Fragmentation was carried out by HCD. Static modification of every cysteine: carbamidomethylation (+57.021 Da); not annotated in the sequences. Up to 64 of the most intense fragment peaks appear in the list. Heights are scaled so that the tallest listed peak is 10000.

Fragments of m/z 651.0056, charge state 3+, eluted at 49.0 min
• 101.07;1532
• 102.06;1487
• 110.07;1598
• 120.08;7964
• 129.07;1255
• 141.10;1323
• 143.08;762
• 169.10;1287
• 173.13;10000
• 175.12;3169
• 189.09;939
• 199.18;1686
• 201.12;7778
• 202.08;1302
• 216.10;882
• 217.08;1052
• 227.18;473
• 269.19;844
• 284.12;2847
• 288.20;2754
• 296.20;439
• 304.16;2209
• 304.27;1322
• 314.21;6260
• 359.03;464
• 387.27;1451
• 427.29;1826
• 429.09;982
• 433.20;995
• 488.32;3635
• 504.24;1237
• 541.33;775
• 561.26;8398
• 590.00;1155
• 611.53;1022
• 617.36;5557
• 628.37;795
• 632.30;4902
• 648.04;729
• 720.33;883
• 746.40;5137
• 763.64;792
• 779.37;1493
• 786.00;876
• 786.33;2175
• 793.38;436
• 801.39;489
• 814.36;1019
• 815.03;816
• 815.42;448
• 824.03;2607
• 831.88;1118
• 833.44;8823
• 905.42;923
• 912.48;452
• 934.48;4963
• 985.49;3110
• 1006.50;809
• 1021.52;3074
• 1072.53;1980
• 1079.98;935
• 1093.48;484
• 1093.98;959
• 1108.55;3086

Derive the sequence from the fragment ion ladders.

The precursor, m/z 651.0056 with charge state 3+, has neutral mass 1949.995 Da.

y-ion ladder, read starting at the C-terminus, from H2O plus a proton (19.018):
y1 175.12: +156.10 = R
y2 288.20: +113.08 = L/I
y3 387.27: +99.07 = V
y4 488.32: +101.05 = T
y5 617.36: +129.04 = E
y6 746.40: +129.04 = E
y7 833.44: +87.04 = S
y8 934.48: +101.04 = T
y9 1021.52: +87.04 = S
y10 1108.55: +87.03 = S
From the end of the y ladder to the whole peptide (MH+): 842.45 = an open gap

b ions, from the N-terminus, starting at a proton (1.007):
b2 201.12: +200.11 = possibly L/I + S, or T + V
b3 314.21: +113.09 = L/I
b4 427.29: +113.08 = L/I
b5 541.33: +114.04 = N
b6 628.37: +87.04 = S

Between the cleavages of b 628.37 and y 1108.55, by the precursor mass: 215.09 = possibly N + T, or Q + S

The steps fix [200.11]LLNS[215.09]SSTSEETVLR, where a mass stands for residues that they leave open. Any L could be I.

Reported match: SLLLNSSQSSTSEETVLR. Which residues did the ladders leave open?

200.11 = SL (calculated 200.116)
215.09 = SQ (calculated 215.091)
The peptide's calculated mass is 1949.991 Da.

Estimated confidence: 99%
Assigned peaks: 101.07 (imm(Q)) | 102.06 (imm(E)) | 173.13 (a2) | 175.12 (y1) | 189.09 (internal ST) | 199.18 (internal LL-CO) | 201.12 (b2) | 202.08 (internal NS) | 216.10 (internal SQ) | 217.08 (internal SE) | 227.18 (internal LL) | 288.20 (y2) | 296.20 (b3-H2O) | 314.21 (b3) | 387.27 (y3) | 427.29 (b4) | 488.32 (y4) | 541.33 (b5) | 617.36 (y5) | 628.37 (b6) | 746.40 (y6) | 815.42 (y7-H2O) | 833.44 (y7) | 912.48 (b9-H2O) | 934.48 (y8) | 1021.52 (y9) | 1108.55 (y10)